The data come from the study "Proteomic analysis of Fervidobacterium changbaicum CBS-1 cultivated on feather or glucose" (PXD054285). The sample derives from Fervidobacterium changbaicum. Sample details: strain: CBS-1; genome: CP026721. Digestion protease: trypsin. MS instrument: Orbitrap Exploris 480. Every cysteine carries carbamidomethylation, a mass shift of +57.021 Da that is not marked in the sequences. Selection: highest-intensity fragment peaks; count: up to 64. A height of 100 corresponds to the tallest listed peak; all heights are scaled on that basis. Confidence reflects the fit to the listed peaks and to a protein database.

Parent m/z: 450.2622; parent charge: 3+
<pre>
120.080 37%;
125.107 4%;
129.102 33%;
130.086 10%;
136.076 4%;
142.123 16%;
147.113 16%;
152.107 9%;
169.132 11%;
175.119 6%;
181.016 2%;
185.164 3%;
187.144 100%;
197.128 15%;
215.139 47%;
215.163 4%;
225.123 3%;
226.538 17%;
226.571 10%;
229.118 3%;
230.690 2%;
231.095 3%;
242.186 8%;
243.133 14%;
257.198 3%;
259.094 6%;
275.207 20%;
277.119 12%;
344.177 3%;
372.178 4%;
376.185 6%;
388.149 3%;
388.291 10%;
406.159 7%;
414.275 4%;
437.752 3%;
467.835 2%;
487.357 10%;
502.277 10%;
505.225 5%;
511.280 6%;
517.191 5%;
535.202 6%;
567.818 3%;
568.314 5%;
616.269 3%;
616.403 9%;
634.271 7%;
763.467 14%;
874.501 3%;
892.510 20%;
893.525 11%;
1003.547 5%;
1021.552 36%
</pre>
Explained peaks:
120.080	immonium F
129.102	y1-18
130.086	y1-17
147.113	y1
187.144	a2
197.128	b2-18
215.139	b2
225.123	int. IE-18
229.118	int. EV
231.095	int. EE-28
242.186	int. IK
243.133	int. IE
257.198	y2-18
259.094	int. EE
275.207	y2
277.119	int. EF
372.178	int. IEE
376.185	int. FEV
388.149	int. EEF-18
388.291	y3
406.159	int. EEF
437.752	y7-18^2
487.357	y4
502.277	y8-18^2
505.225	int. EFEV
511.280	y8^2
535.202	int. EEFE
567.818	y9^2
616.403	y5
763.467	y6
874.501	y7-18
892.510	y7
1003.547	y8-18
1021.552	y8
Best hit: LTIEEFEVIKK 0.99
PTMs: none
Theoretical neutral mass: 1347.7650 Da
Precursor error: -0.1 ppm
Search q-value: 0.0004
Taxon: Fervidobacterium changbaicum
Measured neutral mass: 1347.765 Da
Residues the ladder does not order: L1-T2